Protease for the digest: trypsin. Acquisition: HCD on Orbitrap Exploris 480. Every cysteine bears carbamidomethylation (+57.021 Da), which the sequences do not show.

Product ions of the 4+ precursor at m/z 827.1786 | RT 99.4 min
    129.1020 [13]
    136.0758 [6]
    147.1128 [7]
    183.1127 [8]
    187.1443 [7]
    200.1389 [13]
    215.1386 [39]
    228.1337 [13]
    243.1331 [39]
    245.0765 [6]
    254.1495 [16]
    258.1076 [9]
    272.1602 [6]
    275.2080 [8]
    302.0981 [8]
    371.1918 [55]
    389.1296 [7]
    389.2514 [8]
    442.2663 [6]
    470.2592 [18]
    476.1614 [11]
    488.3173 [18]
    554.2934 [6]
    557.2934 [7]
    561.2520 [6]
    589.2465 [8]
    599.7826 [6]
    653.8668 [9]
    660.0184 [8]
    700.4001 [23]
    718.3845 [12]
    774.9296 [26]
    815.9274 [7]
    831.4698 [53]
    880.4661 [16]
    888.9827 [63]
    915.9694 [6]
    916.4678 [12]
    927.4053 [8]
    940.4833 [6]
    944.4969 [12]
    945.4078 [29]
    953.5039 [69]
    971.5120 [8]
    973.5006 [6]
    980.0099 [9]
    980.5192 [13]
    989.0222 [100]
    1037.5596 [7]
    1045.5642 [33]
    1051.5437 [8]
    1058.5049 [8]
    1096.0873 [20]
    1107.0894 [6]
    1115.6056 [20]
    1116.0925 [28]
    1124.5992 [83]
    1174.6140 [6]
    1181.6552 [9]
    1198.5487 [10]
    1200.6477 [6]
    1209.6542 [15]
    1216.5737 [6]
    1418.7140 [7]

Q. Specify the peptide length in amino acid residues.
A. The peptide is 30 residues long.

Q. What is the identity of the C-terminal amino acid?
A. K (lysine).

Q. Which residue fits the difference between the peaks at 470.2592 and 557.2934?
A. Measured gap 87.0342 versus residue mass 87.0320: a match to serine (S).

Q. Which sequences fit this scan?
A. LEQVSSDEGIGTLAEN(deam)LLEALREHPDVNKK 99%

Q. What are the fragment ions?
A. {"y1-H2O": 129.1020, "y1": 147.1128, "int. QV-CO": 200.1389, "a2": 215.1386, "int. QV": 228.1337, "b2": 243.1331, "int. DE": 245.0765, "int. IGT-H2O": 254.1495, "int. EQ": 258.1076, "int. IGT": 272.1602, "y2": 275.2080, "int. DEG": 302.0981, "b3": 371.1918, "int. SDEG": 389.1296, "y3": 389.2514, "a4": 442.2663, "b4": 470.2592, "y4": 488.3173, "int. PDVNK": 554.2934, "b5": 557.2934, "y11++": 653.8668, "y6": 700.4001, "y12++": 718.3845, "y13++": 774.9296, "y14++": 831.4698, "y15-NH3++": 880.4661, "y15++": 888.9827, "b9-H2O": 927.4053, "y16-H2O++": 944.4969, "b9": 945.4078, "y16++": 953.5039, "y17-H2O++": 980.0099, "y17-NH3++": 980.5192, "y17++": 989.0222, "y18++": 1045.5642, "b10": 1058.5049, "y19++": 1096.0873, "y20-H2O++": 1115.6056, "y20-NH3++": 1116.0925, "y20++": 1124.5992, "b12-H2O": 1198.5487, "y22-H2O++": 1200.6477, "y22++": 1209.6542, "b12": 1216.5737, "y26++": 1418.7140}

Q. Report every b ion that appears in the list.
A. b2, b3, b4, b5, b9, b10 and b12.

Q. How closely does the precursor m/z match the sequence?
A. The expected m/z is 827.1769, making the error +2.0 ppm.

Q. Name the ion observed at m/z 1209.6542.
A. Peak m/z 1209.6542 -> y22++: the last 22 residues (GIGTLAENLLEALREHPDVNKK), charge 2+.